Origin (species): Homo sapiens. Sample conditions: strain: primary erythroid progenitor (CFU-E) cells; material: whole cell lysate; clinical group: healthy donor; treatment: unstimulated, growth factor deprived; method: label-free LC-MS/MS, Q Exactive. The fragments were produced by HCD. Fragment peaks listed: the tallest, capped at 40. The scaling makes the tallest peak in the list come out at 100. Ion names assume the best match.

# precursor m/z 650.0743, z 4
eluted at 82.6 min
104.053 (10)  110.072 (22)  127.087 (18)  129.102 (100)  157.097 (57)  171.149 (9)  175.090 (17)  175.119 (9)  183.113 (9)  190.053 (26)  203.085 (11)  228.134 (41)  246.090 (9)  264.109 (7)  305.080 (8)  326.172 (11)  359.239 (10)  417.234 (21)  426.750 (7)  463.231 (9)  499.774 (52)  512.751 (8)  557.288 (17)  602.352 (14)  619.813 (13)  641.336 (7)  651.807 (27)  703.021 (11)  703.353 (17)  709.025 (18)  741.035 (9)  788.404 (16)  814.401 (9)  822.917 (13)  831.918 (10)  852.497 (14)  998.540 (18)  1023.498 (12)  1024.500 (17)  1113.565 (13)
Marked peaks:
  104.05 imm. M
  110.07 imm. H
  129.10 a2
  157.10 b2
  228.13 b3
  326.17 internal-PVE
  417.23 y4
  426.75 y8++
  463.23 internal-PVEH
  602.35 y6
  814.40 y23+++
  852.50 y8
Leading candidate: GVAM[Oxidation]NPVEHPFGGGNHQHIGKPSTI (confidence 0.60); else something else (confidence 0.40)